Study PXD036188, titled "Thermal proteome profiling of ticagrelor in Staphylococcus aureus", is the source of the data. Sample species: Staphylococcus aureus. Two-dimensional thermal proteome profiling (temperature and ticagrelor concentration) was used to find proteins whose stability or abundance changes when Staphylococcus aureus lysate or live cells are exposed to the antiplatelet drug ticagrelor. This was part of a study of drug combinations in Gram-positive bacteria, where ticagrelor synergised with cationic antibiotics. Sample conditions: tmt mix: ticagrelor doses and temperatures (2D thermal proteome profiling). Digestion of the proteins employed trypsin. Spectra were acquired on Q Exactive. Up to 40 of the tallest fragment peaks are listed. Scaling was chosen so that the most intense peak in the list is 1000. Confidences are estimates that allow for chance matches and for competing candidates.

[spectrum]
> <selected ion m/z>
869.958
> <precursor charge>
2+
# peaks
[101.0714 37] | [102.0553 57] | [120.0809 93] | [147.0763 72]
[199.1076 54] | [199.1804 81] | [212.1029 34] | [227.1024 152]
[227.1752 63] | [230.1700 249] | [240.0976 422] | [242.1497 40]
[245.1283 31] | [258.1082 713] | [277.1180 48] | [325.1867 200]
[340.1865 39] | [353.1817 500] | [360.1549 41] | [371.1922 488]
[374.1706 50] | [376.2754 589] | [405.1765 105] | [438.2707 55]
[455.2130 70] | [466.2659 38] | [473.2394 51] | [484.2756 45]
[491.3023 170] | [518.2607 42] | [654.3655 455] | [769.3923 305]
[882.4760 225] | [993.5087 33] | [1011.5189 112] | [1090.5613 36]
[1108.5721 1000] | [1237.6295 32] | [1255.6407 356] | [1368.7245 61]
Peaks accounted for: 376.2754 = y1 +K[TMT6plex]; 491.3023 = y2 +D; 654.3655 = y3 +Y; 769.3923 = y4 +D; 882.4760 = y5 +I; 1011.5189 = y6 +E; 1108.5721 = y7 +P; 1255.6407 = y8 +F; 1368.7245 = y9 +I; 258.1082 = b2 +EQ; 371.1922 = b3 +L; 484.2756 = b4 +I; 993.5087 = y6-H2O; 1090.5613 = y7-H2O; 1237.6295 = y8-H2O; 240.0976 = b2-H2O; 353.1817 = b3-H2O; 466.2659 = b4-H2O; 102.0553 = a1; 199.1076 = internal PE-CO; 199.1804 = internal LI-CO; 227.1024 = internal PE; 227.1752 = internal LI; 242.1497 = internal QL; 245.1283 = internal FP; 340.1865 = internal PEI; 374.1706 = internal FPE; 455.2130 = internal PEID; 101.0714 = imm. Q; 120.0809 = imm. F; 230.1700 = cleaved tag
Peptide call: EQLIFPEIDYDK[TMT6plex]
Certainty: almost certain, 99%
Modified residues: a TMT 6/10/11-plex tag on K12
Molecular formula: C78[13C]4H124N15[15N]O25
Monoisotopic mass: 1737.9028 Da
Share of listed intensity explained: 91%
Bonds covered: 10 of 11
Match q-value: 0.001
Protein match: Large ribosomal subunit protein uL5 (rplE, Q99S33)
Taxon: Staphylococcus aureus